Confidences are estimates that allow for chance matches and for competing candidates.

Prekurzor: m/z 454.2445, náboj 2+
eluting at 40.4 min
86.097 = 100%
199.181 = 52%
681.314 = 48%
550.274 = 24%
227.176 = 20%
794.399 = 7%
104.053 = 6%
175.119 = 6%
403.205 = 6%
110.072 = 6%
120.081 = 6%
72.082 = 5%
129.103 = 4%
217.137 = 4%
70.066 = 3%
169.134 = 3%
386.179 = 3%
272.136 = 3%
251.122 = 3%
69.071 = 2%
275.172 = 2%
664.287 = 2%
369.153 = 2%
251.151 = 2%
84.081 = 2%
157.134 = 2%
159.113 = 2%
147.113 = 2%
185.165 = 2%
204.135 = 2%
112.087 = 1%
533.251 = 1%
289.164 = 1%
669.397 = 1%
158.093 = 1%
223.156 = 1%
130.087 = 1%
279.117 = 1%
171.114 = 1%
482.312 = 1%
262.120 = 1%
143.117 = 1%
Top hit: ILMFNNR
Certainty: 0.99
Other possibilities: none
Elemental formula: C40H66N12O10S | Theoretical neutral mass: 906.4746 Da | Intensity explained: 85% | Backbone bonds with an ion: 6 of 6 | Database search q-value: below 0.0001 | From protein: Oxidoreductase,beta-subunit (FRAAL1050, Q0RRV0) | Taxon: Frankia alni | Observed mass: 906.474 Da | Order taken from the database: none
Fragment annotation:
86.097 = 100% imm L/I
199.181 = 52% a2
681.314 = 48% y5
550.274 = 24% y4
227.176 = 20% b2
794.399 = 7% y6
104.053 = 6% imm M
175.119 = 6% y1
403.205 = 6% y3
110.072 = 6% none
120.081 = 6% imm F
72.082 = 5% none
129.103 = 4% none
217.137 = 4% none
70.066 = 3% none
169.134 = 3% none
386.179 = 3% y3-17
272.136 = 3% y2-17
251.122 = 3% int MF-28
69.071 = 2% none
275.172 = 2% none
664.287 = 2% y5-17
369.153 = 2% none
251.151 = 2% none
84.081 = 2% none
157.134 = 2% none
159.113 = 2% none
147.113 = 2% none
185.165 = 2% none
204.135 = 2% none
112.087 = 1% imm R-17
533.251 = 1% y4-17
289.164 = 1% y2
669.397 = 1% none
158.093 = 1% y1-17
223.156 = 1% none
130.087 = 1% none
279.117 = 1% int MF
171.114 = 1% none
482.312 = 1% none
262.120 = 1% int FN
143.117 = 1% none

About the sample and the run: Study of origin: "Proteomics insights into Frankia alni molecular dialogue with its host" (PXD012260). This one is from Frankia alni ACN14a. Recorded for this sample: strain: ACN14a. Digested with trypsin. The mass spectrometer used for acquisition was Q Exactive.